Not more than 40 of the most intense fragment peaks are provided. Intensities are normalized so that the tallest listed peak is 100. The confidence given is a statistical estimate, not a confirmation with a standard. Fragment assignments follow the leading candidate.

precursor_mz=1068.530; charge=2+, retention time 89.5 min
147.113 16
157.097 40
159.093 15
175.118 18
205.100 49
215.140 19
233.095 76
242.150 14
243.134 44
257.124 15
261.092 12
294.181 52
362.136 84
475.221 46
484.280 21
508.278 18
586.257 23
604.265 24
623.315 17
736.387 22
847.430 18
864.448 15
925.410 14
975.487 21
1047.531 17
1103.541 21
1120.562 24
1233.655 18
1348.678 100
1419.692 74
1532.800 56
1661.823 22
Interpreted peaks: y1 +K = 147.113; y2 +F = 294.181; y4 +DV = 508.278; y6 +LD = 736.387; y7 +Q = 864.448; y9 +QQ = 1120.562; y10 +L = 1233.655; y11 +D = 1348.678; y12 +A = 1419.692; y13 +L = 1532.800; y14 +E = 1661.823; b2 +TM = 233.095; b3 +E = 362.136; b4 +L = 475.221; b5 +E = 604.265; y7-NH3 = 847.430; y8-NH3 = 975.487; y9-NH3 = 1103.541; b5-H2O = 586.257; a2 = 205.100; int(EL-CO) = 215.140; int(LQ) = 242.150; int(EL) = 243.134; int(QQ) = 257.124; int(ME) = 261.092
Rank 1: TMELELADLQQQLDDVFK
Assignment confidence: 99%
Mods: none
Chemical formula: C93H150N22O33S
Theoretical neutral mass: 2135.0456 Da
Intensity explained: 86%
Protein match: Myosin motor domain-containing protein (DPMN_000729, A0A9D4MHX9)
Organism: Dreissena polymorpha
Observed mass: 2135.045 Da

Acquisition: Sample: Dreissena polymorpha. Protease: trypsin. The instrument was Q Exactive HF.